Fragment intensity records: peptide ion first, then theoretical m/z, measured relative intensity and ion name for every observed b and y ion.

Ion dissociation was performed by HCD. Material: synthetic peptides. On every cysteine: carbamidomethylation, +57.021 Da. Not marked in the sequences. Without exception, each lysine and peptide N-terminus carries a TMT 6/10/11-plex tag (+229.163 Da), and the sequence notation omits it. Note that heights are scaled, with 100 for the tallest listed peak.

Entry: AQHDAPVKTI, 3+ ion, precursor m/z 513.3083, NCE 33
233.150 <2> <y2>
283.666 <11> <b3^2>
301.207 <2> <b1>
341.180 <100> <b4^2>
376.698 <52> <b5^2>
393.768 <23> <y5^2>
425.224 <8> <b6^2>
429.266 <13> <b2>
474.759 <2> <b7^2>
566.325 <4> <b3>
590.407 <19> <y3>
653.388 <1> <b8^2>
681.352 <13> <b4>
689.476 <8> <y4>
752.389 <13> <b5>
786.529 <38> <y5>
857.566 <7> <y6>
972.593 <3> <y7>

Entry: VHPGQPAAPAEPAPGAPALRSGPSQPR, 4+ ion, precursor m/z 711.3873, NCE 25
310.690 <1> <b4^2>
374.719 <35> <b5^2>
423.245 <5> <b6^2>
458.764 <33> <b7^2>
464.257 <7> <y14^3>
466.298 <19> <b2>
494.282 <87> <b8^2>
520.286 <8> <y16^3>
542.809 <3> <b9^2>
563.301 <2> <y17^3>
578.327 <9> <b10^2>
583.325 <2> <y11^2>
619.331 <47> <y19^3>
620.372 <3> <b4>
642.849 <37> <b11^2>
643.010 <9> <y20^3>
691.375 <2> <b12^2>
695.881 <17> <y14^2>
699.040 <26> <y22^3>
726.893 <5> <b13^2>
731.400 <3> <y15^2>
748.430 <25> <b5>
779.926 <79> <y16^2>
793.084 <13> <y25^3>
844.447 <11> <y17^2>
879.966 <8> <y18^2>
916.520 <5> <b7>
928.492 <100> <y19^2>
964.011 <17> <y20^2>
987.557 <25> <b8>
999.529 <4> <y21^2>
1048.056 <19> <y22^2>
1284.690 <4> <b11>

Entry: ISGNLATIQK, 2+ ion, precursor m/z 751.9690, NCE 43
343.254 <69> <b1>
376.276 <78> <y1>
430.286 <36> <b2>
487.308 <44> <b3>
504.334 <69> <y2>
601.351 <100> <b4>
617.418 <34> <y3>
714.435 <55> <b5>
718.466 <33> <y4>
785.472 <52> <b6>
789.503 <23> <y5>
886.520 <37> <b7>
902.587 <6> <y6>
999.604 <9> <b8>
1073.652 <4> <y8>
1127.662 <4> <b9>
1160.684 <11> <y9>

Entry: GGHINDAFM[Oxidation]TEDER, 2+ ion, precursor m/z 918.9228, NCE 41
175.119 <48> <y1>
287.192 <10> <b1>
304.162 <100> <y2>
344.213 <21> <b2>
419.188 <11> <y3>
447.735 <19> <b7^2>
481.272 <60> <b3>
521.269 <2> <b8^2>
548.231 <15> <y4>
594.356 <18> <b4>
649.279 <9> <y5>
708.399 <12> <b5>
823.426 <49> <b6>
894.463 <13> <b7>
1041.531 <6> <b8>

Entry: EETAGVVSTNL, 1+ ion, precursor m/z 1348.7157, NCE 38
246.145 <3> <y2>
359.213 <34> <b1>
488.255 <46> <b2>
589.303 <37> <b3>
660.340 <31> <b4>
689.383 <5> <y7>
717.362 <100> <b5>
816.430 <42> <b6>
915.498 <10> <b7>
1002.531 <3> <b8>

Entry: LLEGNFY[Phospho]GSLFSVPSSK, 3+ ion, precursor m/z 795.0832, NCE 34
324.200 <19> <y4^2>
343.254 <2> <b1>
376.276 <5> <y1>
456.338 <3> <b2>
463.308 <7> <y2>
550.340 <8> <y3>
585.381 <5> <b3>
642.402 <1> <b4>
647.393 <100> <y4>
746.461 <8> <y5>
756.445 <8> <b5>
833.493 <6> <y6>
903.514 <10> <b6>
980.561 <3> <y7>
1146.543 <3> <b7>
1203.565 <2> <b8>
1290.597 <4> <b9>
1403.681 <2> <b10>

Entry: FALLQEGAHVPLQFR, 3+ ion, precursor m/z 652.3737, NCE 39
175.119 <8> <y1>
322.187 <3> <y2>
330.695 <2> <y5^2>
377.239 <6> <b1>
448.276 <15> <b2>
448.759 <2> <y7^2>
450.246 <2> <y3>
512.788 <1> <y9^2>
561.360 <40> <b3>
563.330 <2> <y4>
598.835 <15> <b9^2>
648.369 <3> <b10^2>
660.383 <100> <y5>
674.444 <29> <b4>
759.451 <21> <y6>
802.502 <11> <b5>
896.510 <9> <y7>
931.545 <6> <b6>
967.547 <2> <y8>
988.567 <11> <b7>
1024.569 <6> <y9>
1059.604 <21> <b8>
1153.611 <3> <y10>
1281.670 <1> <y11>

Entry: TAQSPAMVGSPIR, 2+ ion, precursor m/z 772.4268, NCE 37
175.119 <100> <y1>
288.203 <4> <y2>
331.218 <63> <b1>
385.256 <17> <y3>
402.255 <45> <b2>
472.288 <20> <y4>
529.309 <20> <y5>
530.314 <63> <b3>
617.346 <52> <b4>
628.378 <10> <y6>
759.418 <8> <y7>
785.435 <51> <b6>
830.455 <7> <y8>
916.476 <51> <b7>
927.508 <65> <y9>
1014.540 <54> <y10>
1015.544 <31> <b8>
1072.566 <24> <b9>
1142.599 <30> <y11>
1159.598 <24> <b10>
1213.636 <58> <y12>

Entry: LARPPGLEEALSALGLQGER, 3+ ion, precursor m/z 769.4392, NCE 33
175.119 <70> <y1>
285.700 <13> <b3^2>
304.162 <3> <y2>
343.254 <15> <b1>
361.183 <18> <y3>
386.719 <4> <y7^2>
411.263 <14> <b6^2>
414.291 <9> <b2>
467.805 <7> <b7^2>
489.242 <21> <y4>
532.327 <66> <b8^2>
570.393 <16> <b3>
596.848 <98> <b9^2>
602.326 <12> <y5>
632.367 <86> <b10^2>
659.347 <77> <y6>
688.909 <89> <b11^2>
732.425 <81> <b12^2>
767.943 <100> <b13^2>
772.431 <53> <y7>
824.485 <57> <b14^2>
843.468 <52> <y8>
852.996 <77> <b15^2>
868.963 <23> <y17^2>
909.538 <26> <b16^2>
930.500 <89> <y9>
973.567 <14> <b17^2>
982.532 <17> <y19^2>
1043.584 <31> <y10>
1066.599 <21> <b19^2>
1114.621 <35> <y11>
1192.689 <4> <b9>
1243.664 <25> <y12>
1263.726 <8> <b10>
1372.707 <6> <y13>
1736.918 <5> <y17>

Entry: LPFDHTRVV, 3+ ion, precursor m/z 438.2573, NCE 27
118.086 <7> <y1>
217.155 <3> <y2>
306.185 <90> <y5^2>
343.254 <100> <b1>
363.698 <22> <y6^2>
373.256 <13> <y3>
420.234 <22> <b5^2>
440.307 <4> <b2>
474.303 <90> <y4>
485.759 <18> <y8^2>
548.809 <13> <b7^2>
587.375 <22> <b3>
598.343 <7> <b8^2>
611.362 <46> <y5>
702.402 <88> <b4>
726.389 <31> <y6>

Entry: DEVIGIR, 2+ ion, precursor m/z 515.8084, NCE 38
175.119 <99> <y1>
288.203 <4> <y2>
345.197 <27> <b1>
458.309 <10> <y4>
474.240 <60> <b2>
557.377 <25> <y5>
573.308 <86> <b3>
686.420 <73> <y6>
743.414 <100> <b5>
856.498 <18> <b6>